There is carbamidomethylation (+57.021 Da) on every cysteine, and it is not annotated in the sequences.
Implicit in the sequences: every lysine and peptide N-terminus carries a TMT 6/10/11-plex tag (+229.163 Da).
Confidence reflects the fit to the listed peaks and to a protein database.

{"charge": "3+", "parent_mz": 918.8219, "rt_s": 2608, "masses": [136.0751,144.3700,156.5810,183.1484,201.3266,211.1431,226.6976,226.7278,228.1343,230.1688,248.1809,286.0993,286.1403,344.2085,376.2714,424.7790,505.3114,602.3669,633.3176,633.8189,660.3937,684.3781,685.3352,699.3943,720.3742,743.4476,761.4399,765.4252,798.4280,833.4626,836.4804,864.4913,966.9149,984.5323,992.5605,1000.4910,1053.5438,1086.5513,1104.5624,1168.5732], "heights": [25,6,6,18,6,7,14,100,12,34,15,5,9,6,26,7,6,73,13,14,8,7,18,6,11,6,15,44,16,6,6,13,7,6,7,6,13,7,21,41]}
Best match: VIM(ox)ATYEDPLLGDVQVYPEK - 99%
PTMs: oxidation on M3; Chemical formula: C120[13C]8H202N24[15N]2O38S; Monoisotopic mass: 2753.4603 Da; Explained intensity: 57%; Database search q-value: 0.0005; Taxon: Arabidopsis thaliana; Order taken from the database: V1-A4, Y6-E7, P9-V14
Fragment annotation: 136.08 -> imm Y, 183.15 -> internal PL-CO, 211.14 -> internal PL, 228.13 -> internal VQ, 230.17 -> intact tag, 286.14 -> internal LGD, 376.27 -> y1, 505.31 -> y2, 602.37 -> y3, 660.39 -> b4, 743.45 -> b5-H2O, 761.44 -> b5, 765.43 -> y4, 864.49 -> y5, 992.56 -> y6, 1053.54 -> b7, 1104.56 -> b8-CH4SO, 1168.57 -> b8

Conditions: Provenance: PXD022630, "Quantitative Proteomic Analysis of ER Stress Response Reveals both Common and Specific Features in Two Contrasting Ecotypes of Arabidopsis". Species sampled: Arabidopsis thaliana. The study compares the proteome response to endoplasmic reticulum stress, induced by tunicamycin, in seedlings of two Arabidopsis ecotypes (Col and Ler) differing in stress sensitivity, with a bzip28 bzip60 double mutant in the Col background as a further control. Untreated and treated seedlings were analysed in three biological replicates using TMT isobaric labelling, so each run holds a mix of conditions. The sample: material: whole seedlings. Proteolysis was carried out with trypsin. Measured on Q Exactive (HCD).